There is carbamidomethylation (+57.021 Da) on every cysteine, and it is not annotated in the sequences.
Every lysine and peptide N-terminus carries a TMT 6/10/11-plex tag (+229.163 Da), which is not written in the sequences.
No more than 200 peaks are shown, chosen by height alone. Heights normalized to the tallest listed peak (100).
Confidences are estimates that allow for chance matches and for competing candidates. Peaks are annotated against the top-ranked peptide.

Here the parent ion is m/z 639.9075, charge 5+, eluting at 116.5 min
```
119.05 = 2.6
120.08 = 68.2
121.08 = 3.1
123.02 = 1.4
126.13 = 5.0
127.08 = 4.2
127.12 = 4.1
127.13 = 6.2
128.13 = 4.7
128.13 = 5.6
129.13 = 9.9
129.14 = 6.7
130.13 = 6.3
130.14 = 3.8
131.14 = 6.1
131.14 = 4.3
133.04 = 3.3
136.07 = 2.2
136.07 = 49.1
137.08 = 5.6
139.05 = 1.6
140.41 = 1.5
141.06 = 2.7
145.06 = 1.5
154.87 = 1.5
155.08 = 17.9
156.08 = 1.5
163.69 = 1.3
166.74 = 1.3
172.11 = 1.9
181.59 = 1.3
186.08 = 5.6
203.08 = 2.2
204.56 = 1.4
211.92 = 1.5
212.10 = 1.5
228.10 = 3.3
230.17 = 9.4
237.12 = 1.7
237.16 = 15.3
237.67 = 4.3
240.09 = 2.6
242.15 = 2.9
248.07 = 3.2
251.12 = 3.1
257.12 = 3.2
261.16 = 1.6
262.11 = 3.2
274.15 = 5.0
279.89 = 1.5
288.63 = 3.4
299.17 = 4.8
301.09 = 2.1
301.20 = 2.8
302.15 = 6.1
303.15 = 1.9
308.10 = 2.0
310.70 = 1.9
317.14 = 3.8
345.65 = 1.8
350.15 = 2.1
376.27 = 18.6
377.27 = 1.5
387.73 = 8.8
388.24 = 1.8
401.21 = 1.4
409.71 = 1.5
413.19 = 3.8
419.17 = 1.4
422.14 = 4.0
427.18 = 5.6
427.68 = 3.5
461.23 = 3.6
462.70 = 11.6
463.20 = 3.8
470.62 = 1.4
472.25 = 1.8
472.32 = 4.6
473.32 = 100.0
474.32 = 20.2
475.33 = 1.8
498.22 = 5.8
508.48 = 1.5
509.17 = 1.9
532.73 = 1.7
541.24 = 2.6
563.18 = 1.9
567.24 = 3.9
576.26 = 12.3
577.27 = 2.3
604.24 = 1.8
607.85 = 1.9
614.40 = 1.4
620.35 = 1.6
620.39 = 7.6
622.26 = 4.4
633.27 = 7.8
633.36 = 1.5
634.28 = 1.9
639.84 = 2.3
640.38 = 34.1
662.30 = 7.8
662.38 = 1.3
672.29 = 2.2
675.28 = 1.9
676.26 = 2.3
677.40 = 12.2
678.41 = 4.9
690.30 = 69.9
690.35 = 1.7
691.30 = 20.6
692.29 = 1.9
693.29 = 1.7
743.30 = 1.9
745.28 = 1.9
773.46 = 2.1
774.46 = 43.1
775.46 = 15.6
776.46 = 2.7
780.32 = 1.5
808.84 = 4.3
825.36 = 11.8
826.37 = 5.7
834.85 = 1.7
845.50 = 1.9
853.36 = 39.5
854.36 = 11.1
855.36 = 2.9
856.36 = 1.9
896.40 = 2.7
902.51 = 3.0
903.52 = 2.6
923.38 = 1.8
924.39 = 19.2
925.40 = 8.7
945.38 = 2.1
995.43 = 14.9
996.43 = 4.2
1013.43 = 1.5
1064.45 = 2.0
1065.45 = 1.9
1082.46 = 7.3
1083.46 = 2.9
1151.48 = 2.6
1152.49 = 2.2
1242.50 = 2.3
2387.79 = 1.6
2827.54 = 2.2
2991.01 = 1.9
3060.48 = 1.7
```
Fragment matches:
376.27 → y1
473.32 → y2
237.16 → y2^2
620.39 → y3
310.70 → y3^2
677.40 → y4
774.46 → y5
387.73 → y5^2
845.50 → y6
902.51 → y7
301.20 → b1
461.23 → b2
576.26 → b3
633.27 → b4
690.30 → b5
853.36 → b6
924.39 → b7
995.43 → b8
1082.46 → b9
1242.50 → b10
672.29 → b5-H2O
1064.45 → b9-H2O
662.30 → a5
825.36 → a6
896.40 → a7
127.08 → PG-CO internal
155.08 → PG internal
186.08 → QG internal
203.08 → AM internal
242.15 → LQ internal
248.07 → SC internal
257.12 → QGA internal
261.16 → FL internal
262.11 → FN internal
299.17 → LQG internal
302.15 → PGF internal
308.10 → CF internal
350.15 → AMF internal
422.14 → CFN internal
509.17 → SCFN internal
120.08 → Imm-F
133.04 → Imm-C(cam)
136.07 → Imm-Y
230.17 → intact tag
126.13 → tag reporter
127.12 → tag reporter
127.13 → tag reporter
128.13 → tag reporter
128.13 → tag reporter
129.13 → tag reporter
129.14 → tag reporter
130.13 → tag reporter
130.14 → tag reporter
131.14 → tag reporter
131.14 → tag reporter
121.08 → Imm-F M+1
137.08 → Imm-Y M+1
156.08 → PG internal M+1
237.67 → y2^2 M+1
303.15 → PGF internal M+1
377.27 → y1 M+1
388.24 → y5^2 M+1
474.32 → y2 M+1
475.33 → y2 M+2
634.28 → b4 M+1
678.41 → y4 M+1
691.30 → b5 M+1
775.46 → y5 M+1
776.46 → y5 M+2
826.37 → a6 M+1
854.36 → b6 M+1
855.36 → b6 M+2
856.36 → b6 M+3
903.52 → y7 M+1
925.40 → b7 M+1
996.43 → b8 M+1
1065.45 → b9-H2O M+1
1083.46 → b9 M+1
Matches:
#1 ACDGGYAASCFNLSAMFLQGAPGFPK - 0.99
Modifications: only the fixed ones
Monoisotopic mass: 3194.5393 Da
Precursor mass error: -11.9 ppm
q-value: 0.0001
Protein's organism: Mus musculus
Measured neutral mass: 3194.501 Da
Order not shown by the fragments: F11-Q19

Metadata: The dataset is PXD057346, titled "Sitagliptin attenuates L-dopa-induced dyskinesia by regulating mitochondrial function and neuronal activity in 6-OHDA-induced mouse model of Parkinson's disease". The sample under study is from Mus musculus. The digestion used trypsin. Instrument: Orbitrap Exploris 240 (fragmentation by HCD).